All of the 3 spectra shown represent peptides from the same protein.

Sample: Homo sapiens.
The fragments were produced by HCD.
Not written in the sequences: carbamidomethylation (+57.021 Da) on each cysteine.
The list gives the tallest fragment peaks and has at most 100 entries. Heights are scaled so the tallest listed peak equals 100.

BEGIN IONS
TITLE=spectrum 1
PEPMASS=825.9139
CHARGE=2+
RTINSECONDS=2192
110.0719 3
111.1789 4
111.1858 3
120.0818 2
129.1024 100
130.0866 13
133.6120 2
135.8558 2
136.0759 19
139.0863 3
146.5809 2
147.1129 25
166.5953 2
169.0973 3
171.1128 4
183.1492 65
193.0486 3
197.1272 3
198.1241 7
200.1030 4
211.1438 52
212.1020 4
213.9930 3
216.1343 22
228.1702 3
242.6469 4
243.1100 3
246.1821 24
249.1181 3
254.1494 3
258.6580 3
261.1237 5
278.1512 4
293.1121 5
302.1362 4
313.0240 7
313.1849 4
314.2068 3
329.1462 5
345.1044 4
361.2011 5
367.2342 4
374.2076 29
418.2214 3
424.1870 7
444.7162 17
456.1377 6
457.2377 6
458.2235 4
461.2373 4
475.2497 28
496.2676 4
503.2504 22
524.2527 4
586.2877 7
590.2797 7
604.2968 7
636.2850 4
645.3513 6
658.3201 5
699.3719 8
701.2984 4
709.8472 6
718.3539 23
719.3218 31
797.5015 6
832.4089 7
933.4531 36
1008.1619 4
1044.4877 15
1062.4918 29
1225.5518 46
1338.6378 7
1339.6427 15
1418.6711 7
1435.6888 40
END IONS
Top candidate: SKPLYETIEDNDVK
Confidence: very high, 99%
Alternatives: n/a
Peaks accounted for: 129.1024 (y1-H2O), 130.0866 (y1-NH3), 136.0759 (Imm-Y), 147.1129 (y1), 183.1492 (internal PL-CO), 198.1241 (b2-H2O), 211.1438 (internal PL), 216.1343 (b2), 228.1702 (y2-H2O), 246.1821 (y2), 293.1121 (internal YE), 313.1849 (b3), 329.1462 (internal NDV), 345.1044 (internal DND), 361.2011 (y3), 374.2076 (internal PLY), 457.2377 (y4-H2O), 458.2235 (y4-NH3), 475.2497 (y4), 503.2504 (internal PLYE), 590.2797 (y5), 604.2968 (internal PLYET), 701.2984 (y6-H2O), 709.8472 (y12-NH3(2+)), 718.3539 (y12(2+)), 719.3218 (y6), 832.4089 (y7), 933.4531 (y8), 1044.4877 (y9-H2O), 1062.4918 (y9), 1225.5518 (y10), 1338.6378 (y11), 1418.6711 (y12-NH3), 1435.6888 (y12)

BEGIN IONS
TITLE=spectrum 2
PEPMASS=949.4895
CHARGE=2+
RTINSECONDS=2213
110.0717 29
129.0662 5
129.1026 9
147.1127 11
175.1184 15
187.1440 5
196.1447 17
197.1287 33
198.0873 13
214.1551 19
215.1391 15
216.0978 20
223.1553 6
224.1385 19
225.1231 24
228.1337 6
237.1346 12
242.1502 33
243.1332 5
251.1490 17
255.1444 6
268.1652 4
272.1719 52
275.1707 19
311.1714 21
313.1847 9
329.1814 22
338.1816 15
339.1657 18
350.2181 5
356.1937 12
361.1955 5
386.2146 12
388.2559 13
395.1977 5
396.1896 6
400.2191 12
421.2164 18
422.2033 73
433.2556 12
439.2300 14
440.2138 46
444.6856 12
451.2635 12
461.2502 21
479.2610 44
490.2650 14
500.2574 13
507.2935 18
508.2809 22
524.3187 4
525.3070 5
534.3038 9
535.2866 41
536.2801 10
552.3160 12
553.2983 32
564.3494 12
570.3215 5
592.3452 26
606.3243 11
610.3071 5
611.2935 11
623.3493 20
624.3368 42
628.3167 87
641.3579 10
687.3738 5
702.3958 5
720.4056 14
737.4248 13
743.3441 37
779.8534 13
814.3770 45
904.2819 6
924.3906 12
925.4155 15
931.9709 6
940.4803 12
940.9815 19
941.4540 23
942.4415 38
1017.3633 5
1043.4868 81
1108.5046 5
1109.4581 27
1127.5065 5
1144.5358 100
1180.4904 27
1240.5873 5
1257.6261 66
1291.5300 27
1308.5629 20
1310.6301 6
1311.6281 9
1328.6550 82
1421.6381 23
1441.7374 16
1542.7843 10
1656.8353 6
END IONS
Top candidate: QLNTLALTTQADQNNPR
Confidence: very high, 99%
Alternatives: n/a
Peaks accounted for: 175.1184 (y1), 187.1440 (internal TL-CO), 197.1287 (internal TL-H2O), 198.0873 (internal NT-H2O), 214.1551 (a2), 215.1391 (internal TL), 216.0978 (internal NT), 224.1385 (b2-H2O), 225.1231 (b2-NH3), 228.1337 (internal LN), 242.1502 (b2), 255.1444 (y2-NH3), 272.1719 (y2), 311.1714 (internal LNT-H2O), 329.1814 (internal LNT), 338.1816 (b3-H2O), 339.1657 (b3-NH3), 356.1937 (b3), 386.2146 (y3), 400.2191 (internal NTLA), 439.2300 (b4-H2O), 440.2138 (b4-NH3), 500.2574 (y4), 552.3160 (b5-H2O), 553.2983 (b5-NH3), 570.3215 (b5), 611.2935 (y5-NH3), 623.3493 (b6-H2O), 624.3368 (b6-NH3), 628.3167 (y5), 641.3579 (b6), 737.4248 (b7-NH3), 743.3441 (y6), 814.3770 (y7), 925.4155 (y8-NH3), 940.4803 (precursor-H2O(2+)), 940.9815 (precursor-NH3(2+)), 942.4415 (y8), 1043.4868 (y9), 1127.5065 (y10-NH3), 1144.5358 (y10), 1240.5873 (y11-NH3), 1257.6261 (y11), 1311.6281 (y12-NH3), 1328.6550 (y12), 1441.7374 (y13), 1542.7843 (y14), 1656.8353 (y15)

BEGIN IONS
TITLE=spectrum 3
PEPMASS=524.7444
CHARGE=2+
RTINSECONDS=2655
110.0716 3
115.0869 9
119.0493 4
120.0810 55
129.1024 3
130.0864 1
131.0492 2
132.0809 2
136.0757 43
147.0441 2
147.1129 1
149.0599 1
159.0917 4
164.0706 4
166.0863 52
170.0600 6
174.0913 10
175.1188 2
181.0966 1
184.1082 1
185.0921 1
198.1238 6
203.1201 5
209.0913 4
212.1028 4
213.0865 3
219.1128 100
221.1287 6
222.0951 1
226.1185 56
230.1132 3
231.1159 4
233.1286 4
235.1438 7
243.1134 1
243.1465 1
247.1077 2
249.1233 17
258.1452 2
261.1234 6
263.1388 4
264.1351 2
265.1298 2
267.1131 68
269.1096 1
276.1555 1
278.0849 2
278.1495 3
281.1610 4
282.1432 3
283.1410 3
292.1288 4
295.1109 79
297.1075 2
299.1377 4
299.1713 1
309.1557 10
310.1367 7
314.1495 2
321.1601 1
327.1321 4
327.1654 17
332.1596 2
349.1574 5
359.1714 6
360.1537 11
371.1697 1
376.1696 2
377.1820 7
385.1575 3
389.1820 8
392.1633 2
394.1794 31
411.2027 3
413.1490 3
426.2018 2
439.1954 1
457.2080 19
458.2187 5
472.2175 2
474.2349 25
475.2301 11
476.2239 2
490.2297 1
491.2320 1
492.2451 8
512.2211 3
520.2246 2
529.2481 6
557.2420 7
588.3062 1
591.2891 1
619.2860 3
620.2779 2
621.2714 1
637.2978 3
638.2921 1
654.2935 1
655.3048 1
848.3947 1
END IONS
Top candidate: YMVYPQTF
Confidence: very high, 98%
Alternatives: n/a
Peaks accounted for: 120.0810 (Imm-F), 136.0757 (Imm-Y), 166.0863 (y1), 198.1238 (internal PQ-CO), 203.1201 (internal MV-CO), 212.1028 (internal QT-H2O), 226.1185 (internal PQ), 230.1132 (internal QT), 231.1159 (internal MV), 233.1286 (internal YP-CO), 235.1438 (internal VY-CO), 249.1233 (y2-H2O), 261.1234 (internal YP), 263.1388 (internal VY), 267.1131 (a2), 295.1109 (b2), 309.1557 (internal PQT-H2O), 327.1654 (internal PQT), 376.1696 (b3-H2O), 377.1820 (y3-H2O), 389.1820 (internal YPQ), 394.1794 (b3), 474.2349 (y4-H2O), 490.2297 (internal YPQT), 491.2320 (internal MVYP), 492.2451 (y4), 529.2481 (a4), 557.2420 (b4), 637.2978 (y5-H2O), 654.2935 (b5), 655.3048 (y5)

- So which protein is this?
  Large ribosomal subunit protein mL65 (MRPS30, Q9NP92).

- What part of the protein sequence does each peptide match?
  YMVYPQTF (91-98), QLNTLALTTQADQNNPR (373-389), SKPLYETIEDNDVK (398-411).

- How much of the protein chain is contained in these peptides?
  covered=39; length=439 residues; coverage=9%